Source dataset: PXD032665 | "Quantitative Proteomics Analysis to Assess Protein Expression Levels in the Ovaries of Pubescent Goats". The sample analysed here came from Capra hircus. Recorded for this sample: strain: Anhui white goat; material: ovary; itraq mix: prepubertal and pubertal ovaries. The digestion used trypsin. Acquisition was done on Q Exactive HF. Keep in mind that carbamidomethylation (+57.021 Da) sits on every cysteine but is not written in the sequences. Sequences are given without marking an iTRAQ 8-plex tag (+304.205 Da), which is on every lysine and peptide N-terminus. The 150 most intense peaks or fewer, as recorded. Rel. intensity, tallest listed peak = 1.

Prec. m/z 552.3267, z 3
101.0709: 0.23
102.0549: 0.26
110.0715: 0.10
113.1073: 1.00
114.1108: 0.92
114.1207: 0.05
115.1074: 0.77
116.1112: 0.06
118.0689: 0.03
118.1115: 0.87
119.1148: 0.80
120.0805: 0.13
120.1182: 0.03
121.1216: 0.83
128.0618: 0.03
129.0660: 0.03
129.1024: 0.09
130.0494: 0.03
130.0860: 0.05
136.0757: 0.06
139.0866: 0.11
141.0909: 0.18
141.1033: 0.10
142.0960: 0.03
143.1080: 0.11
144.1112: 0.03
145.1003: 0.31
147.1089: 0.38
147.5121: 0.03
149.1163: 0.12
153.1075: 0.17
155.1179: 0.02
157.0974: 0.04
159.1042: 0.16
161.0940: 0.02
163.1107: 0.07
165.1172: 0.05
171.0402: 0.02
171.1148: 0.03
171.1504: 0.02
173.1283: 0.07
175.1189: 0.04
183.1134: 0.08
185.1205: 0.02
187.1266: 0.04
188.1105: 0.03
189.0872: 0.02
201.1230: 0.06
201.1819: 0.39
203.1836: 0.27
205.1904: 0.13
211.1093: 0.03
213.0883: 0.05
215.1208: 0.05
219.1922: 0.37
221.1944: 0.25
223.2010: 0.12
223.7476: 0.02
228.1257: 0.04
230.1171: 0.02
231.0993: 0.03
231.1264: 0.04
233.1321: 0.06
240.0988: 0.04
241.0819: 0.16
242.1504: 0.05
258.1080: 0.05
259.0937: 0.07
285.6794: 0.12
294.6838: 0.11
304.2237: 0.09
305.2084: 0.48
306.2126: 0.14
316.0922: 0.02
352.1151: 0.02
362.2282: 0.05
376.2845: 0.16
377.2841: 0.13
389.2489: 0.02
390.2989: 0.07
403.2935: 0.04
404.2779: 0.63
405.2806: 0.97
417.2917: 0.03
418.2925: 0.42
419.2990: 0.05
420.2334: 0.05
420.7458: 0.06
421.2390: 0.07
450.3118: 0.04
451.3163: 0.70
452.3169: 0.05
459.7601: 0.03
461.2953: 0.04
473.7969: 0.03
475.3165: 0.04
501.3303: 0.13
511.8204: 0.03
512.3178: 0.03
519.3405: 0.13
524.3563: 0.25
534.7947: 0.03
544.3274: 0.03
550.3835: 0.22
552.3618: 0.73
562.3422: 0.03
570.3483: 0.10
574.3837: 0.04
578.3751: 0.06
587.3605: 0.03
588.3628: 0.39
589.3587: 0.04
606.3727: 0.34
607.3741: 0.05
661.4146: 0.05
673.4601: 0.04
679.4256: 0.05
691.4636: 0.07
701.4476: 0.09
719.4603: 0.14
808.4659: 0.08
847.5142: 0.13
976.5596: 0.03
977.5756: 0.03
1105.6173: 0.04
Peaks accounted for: 451.3163 (y1 +K); 550.3835 (y2 +V); 679.4256 (y3 +E); 808.4659 (y4 +E); 418.2925 (b1 +I); 519.3405 (b2 +T); 606.3727 (b3 +S); 719.4603 (b4 +L); 847.5142 (b5 +Q); 976.5596 (b6 +E); 661.4146 (y3-H2O); 459.7601 (y5-H2O²⁺); 501.3303 (b2-H2O); 588.3628 (b3-H2O); 701.4476 (b4-H2O); 390.2989 (a1); 578.3751 (a3); 691.4636 (a4); 101.0709 (Imm-Q); 102.0549 (Imm-E); 305.2084 (intact tag); 113.1073 (reporter); 114.1108 (reporter); 114.1207 (reporter); 115.1074 (reporter); 116.1112 (reporter); 118.1115 (reporter); 119.1148 (reporter); 120.1182 (reporter); 121.1216 (reporter); 306.2126 (intact tag isotope); 419.2990 (b1 isotope); 452.3169 (y1 isotope); 607.3741 (b3 isotope)
Sequence: ITSLQEEVK
Reliability: probable, 90%
Next best: none close
Modifications: only the fixed ones; Elemental formula: C59[13C]14H127N17[15N]2O23; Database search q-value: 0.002; Neutral mass: 1653.958 Da